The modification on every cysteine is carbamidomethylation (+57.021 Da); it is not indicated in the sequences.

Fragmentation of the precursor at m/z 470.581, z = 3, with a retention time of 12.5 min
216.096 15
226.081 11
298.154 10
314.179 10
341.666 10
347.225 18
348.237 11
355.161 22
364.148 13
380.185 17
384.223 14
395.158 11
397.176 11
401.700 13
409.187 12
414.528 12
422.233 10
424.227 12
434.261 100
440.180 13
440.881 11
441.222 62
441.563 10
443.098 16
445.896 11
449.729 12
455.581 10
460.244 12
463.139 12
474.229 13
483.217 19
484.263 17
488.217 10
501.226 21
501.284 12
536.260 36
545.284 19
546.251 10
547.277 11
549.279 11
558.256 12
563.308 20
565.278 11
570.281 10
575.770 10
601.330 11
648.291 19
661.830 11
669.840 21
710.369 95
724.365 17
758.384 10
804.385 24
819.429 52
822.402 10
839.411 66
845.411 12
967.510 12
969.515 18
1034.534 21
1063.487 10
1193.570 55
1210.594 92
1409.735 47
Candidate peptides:
- AKNEKEFESSLK - high, 99%
Modified residues: none
Calculated mass: 1408.7198 Da
Cleavages seen: 10 of 11
Order taken from the database: L11-K12
Assignments:
434.261 y4
710.369 y6
1210.594 y10
839.411 y7
1193.570 y10-NH3
669.840 y11²⁺
501.226 internal-NEKE
563.308 y5
545.284 y5-H2O
347.225 y3
484.263 y8²⁺
364.148 internal-FES
967.510 y8
424.227 b7²⁺
314.179 b3
575.770 b10²⁺
822.402 y7-NH3
1063.487 b9

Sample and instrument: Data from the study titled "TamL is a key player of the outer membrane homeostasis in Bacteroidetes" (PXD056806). Organism(s): Flavobacterium johnsoniae. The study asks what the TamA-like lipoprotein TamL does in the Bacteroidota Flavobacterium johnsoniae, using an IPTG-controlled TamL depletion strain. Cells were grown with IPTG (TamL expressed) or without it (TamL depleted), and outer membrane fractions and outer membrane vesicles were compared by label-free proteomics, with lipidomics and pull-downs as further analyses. The sample: medium: CYE medium. Protein digestion was performed with trypsin. MS/MS acquired on timsTOF Pro.